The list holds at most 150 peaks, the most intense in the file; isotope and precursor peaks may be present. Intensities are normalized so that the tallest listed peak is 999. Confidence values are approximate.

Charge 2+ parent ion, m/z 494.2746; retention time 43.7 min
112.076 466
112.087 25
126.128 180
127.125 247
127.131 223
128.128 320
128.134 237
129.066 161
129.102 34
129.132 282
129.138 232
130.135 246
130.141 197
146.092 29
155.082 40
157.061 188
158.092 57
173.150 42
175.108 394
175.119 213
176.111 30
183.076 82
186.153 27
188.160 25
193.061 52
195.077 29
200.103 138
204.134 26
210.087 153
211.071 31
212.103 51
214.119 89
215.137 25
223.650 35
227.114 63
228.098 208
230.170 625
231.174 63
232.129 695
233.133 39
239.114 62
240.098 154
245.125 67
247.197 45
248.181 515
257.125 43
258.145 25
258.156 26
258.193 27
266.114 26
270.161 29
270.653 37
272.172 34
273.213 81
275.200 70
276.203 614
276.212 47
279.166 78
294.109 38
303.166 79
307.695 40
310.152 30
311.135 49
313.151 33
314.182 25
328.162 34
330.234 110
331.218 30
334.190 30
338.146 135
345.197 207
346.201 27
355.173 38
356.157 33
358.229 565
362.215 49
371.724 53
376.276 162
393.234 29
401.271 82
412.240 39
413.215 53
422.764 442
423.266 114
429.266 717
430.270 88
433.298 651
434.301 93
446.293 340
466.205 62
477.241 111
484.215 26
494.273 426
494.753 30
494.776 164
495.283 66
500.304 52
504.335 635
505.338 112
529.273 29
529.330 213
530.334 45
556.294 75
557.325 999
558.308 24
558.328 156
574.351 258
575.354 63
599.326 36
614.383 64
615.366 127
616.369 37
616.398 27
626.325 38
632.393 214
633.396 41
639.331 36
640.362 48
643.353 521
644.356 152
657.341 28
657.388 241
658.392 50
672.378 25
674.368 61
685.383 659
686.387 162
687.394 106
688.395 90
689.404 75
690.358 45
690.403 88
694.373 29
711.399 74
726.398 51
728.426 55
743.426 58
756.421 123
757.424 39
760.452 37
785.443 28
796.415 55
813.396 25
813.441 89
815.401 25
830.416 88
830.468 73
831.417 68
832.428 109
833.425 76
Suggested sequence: (tmt)-DSPNIGR
Assignment confidence: likely, 80%
Close rivals: (tmt)-DGPLNSR, unlikely, 5%
Observed mass: 986.535 Da
Labelled peaks (first sequence):
175.119: y1
643.353: y6
345.197: b1
529.273: b3
756.421: b5
813.441: b6
158.092: y1-NH3
270.161: y5-NH3++
626.325: y6-NH3
796.415: b6-NH3
785.443: a6
494.273: precursor++
112.087: immonium R-NH3
230.170: whole tag
126.128: reporter ion
127.125: reporter ion
127.131: reporter ion
128.128: reporter ion
128.134: reporter ion
129.132: reporter ion
129.138: reporter ion
130.135: reporter ion
130.141: reporter ion
231.174: whole tag M+1
346.201: b1 M+1
494.776: precursor++ M+1
495.283: precursor++ M+2
644.356: y6 M+1
757.424: b5 M+1

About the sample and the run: Species listed for the study: Homo sapiens and Bos taurus. The study maps C-terminal cyclic imide post-translational modifications in proteins and tests whether the E3 ligase adaptor cereblon recognises them as degrons. Proteomes of tissues (red blood cells, bovine lens) and human cell lines were profiled by TMT-labelled quantitative proteomics to see how cereblon regulates these modifications globally. Sample details: strain: HEK293T; material: cells. For digestion, trypsin was used. The mass spectrometer used was Orbitrap Fusion Lumos, with HCD as the fragmentation method.